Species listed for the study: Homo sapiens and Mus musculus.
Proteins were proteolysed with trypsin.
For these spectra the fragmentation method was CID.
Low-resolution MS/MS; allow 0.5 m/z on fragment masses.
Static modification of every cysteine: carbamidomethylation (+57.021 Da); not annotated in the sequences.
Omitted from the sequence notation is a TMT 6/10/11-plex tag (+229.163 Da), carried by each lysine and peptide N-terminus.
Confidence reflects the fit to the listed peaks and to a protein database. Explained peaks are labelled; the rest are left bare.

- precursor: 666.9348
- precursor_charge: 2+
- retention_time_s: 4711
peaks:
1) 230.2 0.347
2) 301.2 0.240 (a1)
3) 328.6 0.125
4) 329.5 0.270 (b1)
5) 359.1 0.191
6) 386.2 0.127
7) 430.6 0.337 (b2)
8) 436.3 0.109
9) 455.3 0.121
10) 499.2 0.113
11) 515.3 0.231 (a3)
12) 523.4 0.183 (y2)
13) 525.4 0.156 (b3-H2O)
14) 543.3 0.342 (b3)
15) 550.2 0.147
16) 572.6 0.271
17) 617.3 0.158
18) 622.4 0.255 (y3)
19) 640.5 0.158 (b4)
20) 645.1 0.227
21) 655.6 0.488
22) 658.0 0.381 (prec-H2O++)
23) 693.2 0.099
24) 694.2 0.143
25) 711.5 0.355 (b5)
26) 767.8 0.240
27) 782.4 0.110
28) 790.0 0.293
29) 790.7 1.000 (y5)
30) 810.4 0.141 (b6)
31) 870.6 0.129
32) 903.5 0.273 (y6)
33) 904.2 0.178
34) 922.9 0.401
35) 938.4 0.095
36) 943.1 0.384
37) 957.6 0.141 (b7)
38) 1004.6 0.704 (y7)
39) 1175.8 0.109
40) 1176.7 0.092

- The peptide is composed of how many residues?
  A total of 8 residues.

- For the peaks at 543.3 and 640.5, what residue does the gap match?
  Gap of 97.2 observed, consistent with residue mass 97.1 for proline (P).

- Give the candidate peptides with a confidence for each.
  VTLPAVFK
Match probability: 99%

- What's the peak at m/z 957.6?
  You are looking at b7 at m/z 957.6, which corresponds to the first 7 residues (VTLPAVF), charge 1+.

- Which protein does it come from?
  Large ribosomal subunit protein uL4 (RPL4, P36578, Homo sapiens), residues 22 to 29 (not unique: other genes encoding it, 1).

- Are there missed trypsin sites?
  Missed sites: 0.